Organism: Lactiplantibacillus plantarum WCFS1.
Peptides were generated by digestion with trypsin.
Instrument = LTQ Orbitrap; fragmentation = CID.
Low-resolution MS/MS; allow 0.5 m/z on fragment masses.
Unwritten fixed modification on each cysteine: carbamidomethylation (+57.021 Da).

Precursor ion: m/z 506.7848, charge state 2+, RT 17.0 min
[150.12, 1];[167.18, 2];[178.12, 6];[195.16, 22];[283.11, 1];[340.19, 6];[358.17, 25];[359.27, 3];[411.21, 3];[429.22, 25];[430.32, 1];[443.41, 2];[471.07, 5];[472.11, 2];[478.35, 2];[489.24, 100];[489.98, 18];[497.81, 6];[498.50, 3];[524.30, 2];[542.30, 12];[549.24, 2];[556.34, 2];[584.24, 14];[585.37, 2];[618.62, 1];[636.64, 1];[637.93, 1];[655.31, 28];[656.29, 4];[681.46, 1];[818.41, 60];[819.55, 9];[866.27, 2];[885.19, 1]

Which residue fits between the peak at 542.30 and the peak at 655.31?
They sit 113.01 apart, and that matches leucine or isoleucine (L/I) (residue mass 113.08).

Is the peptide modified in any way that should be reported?
No reportable modification.

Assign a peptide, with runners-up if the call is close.
GHYILPGQK
Est. probability: 99%

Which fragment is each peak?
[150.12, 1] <?>;[167.18, 2] <a2+>;[178.12, 6] <?>;[195.16, 22] <b2+>;[283.11, 1] <?>;[340.19, 6] <b3-H2O+>;[358.17, 25] <b3+>;[359.27, 3] <b3+ iso1>;[411.21, 3] <y4-H2O+>;[429.22, 25] <y4+>;[430.32, 1] <y4+ iso1>;[443.41, 2] <?>;[471.07, 5] <b4+>;[472.11, 2] <b4+ iso1>;[478.35, 2] <y8++>;[489.24, 100] <?>;[489.98, 18] <?>;[497.81, 6] <p-H2O++>;[498.50, 3] <?>;[524.30, 2] <y5-H2O+>;[542.30, 12] <y5+>;[549.24, 2] <?>;[556.34, 2] <?>;[584.24, 14] <b5+>;[585.37, 2] <b5+ iso1>;[618.62, 1] <?>;[636.64, 1] <?>;[637.93, 1] <?>;[655.31, 28] <y6+>;[656.29, 4] <y6+ iso1>;[681.46, 1] <?>;[818.41, 60] <y7+>;[819.55, 9] <y7+ iso1>;[866.27, 2] <b8+>;[885.19, 1] <?>

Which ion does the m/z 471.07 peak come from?
The annotation at m/z 471.07 is b4+, which stands for the first 4 residues (GHYI), charge 1+.

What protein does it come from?
Extracellular transglycosylase, with LysM peptidoglycan binding domain (lp_3014, F9USE1), residues 62 to 70.

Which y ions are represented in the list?
y4, y5, y6, y7 and y8.

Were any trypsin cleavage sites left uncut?
None were missed.